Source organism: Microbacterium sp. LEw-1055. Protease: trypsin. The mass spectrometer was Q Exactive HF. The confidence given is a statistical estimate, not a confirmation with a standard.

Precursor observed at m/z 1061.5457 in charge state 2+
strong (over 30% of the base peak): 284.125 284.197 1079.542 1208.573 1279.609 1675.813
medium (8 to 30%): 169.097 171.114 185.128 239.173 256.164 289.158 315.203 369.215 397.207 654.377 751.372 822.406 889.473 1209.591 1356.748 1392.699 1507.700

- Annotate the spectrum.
  y3 +GGR at 289.158, y7 at 751.372, y8 +A at 822.406, y11 +GSI at 1079.542, y12 +E at 1208.573, y13 +A at 1279.609, y14 +L at 1392.699, y15 +D at 1507.700, y17 +PA at 1675.813, b2 +LG at 171.114, b3 +L at 284.197, internal-PA at 169.097, internal-PAD at 284.125, internal-PADL at 397.207

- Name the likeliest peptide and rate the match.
  LGLYPADLAEGSIAAEVYGGR
Conf.: confident, 99%
Probably co-isolated: LAALGIDLPVVATPAGSYVPAK, charge 2, m/z 1062.11; its peaks: b2 at 185.128, b3 at 256.164, b7 at 654.377, y9 at 889.473, y14 at 1356.748